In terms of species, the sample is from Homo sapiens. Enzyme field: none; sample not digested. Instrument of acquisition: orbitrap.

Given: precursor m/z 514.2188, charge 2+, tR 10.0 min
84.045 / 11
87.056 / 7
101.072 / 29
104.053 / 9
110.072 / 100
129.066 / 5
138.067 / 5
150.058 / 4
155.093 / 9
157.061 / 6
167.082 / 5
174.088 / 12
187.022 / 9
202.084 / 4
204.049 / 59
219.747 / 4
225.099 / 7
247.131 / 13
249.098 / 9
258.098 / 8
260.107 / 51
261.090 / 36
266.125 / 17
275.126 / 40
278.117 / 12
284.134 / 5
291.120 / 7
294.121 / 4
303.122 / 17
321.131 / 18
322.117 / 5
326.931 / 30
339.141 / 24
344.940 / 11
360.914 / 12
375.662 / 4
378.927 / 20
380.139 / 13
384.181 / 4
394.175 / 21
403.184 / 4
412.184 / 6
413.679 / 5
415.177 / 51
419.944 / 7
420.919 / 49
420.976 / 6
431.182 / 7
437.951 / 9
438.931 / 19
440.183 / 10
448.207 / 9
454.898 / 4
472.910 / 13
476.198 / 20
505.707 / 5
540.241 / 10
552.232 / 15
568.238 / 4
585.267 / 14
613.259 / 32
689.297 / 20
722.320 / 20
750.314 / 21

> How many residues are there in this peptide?
The peptide is 8 residues long.

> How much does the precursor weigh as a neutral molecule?
1026.423 Da, i.e. (m/z − 1.00728) × 2.

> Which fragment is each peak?
y1 +M = 150.058 | y2 +Q = 278.117 | y3 +H = 415.177 | y4 +H = 552.232 | y5 +H = 689.297 | y6++ +H = 413.679 | b2 +NS = 202.084 | b3 +H = 339.141 | b4 +H = 476.198 | b5 +H = 613.259 | b6 +H = 750.314 | b6++ = 375.662 | y2-H2O = 260.107 | y2-NH3 = 261.090 | b3-H2O = 321.131 | b3-NH3 = 322.117 | b7-NH3++ = 431.182 | a1 = 87.056 | a2 = 174.088 | a4 = 448.207 | a5 = 585.267 | a6 = 722.320 | precursor-NH3++ = 505.707 | internal SH = 225.099 | internal HH-CO = 247.131 | internal HQ = 266.125 | internal HH = 275.126 | internal HHQ = 403.184 | internal HHH = 412.184 | internal HHHQ = 540.241 | Imm-Q-NH3 = 84.045 | Imm-Q = 101.072 | Imm-M = 104.053 | Imm-H = 110.072

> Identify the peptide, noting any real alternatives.
1. NSHHHHQM	near certain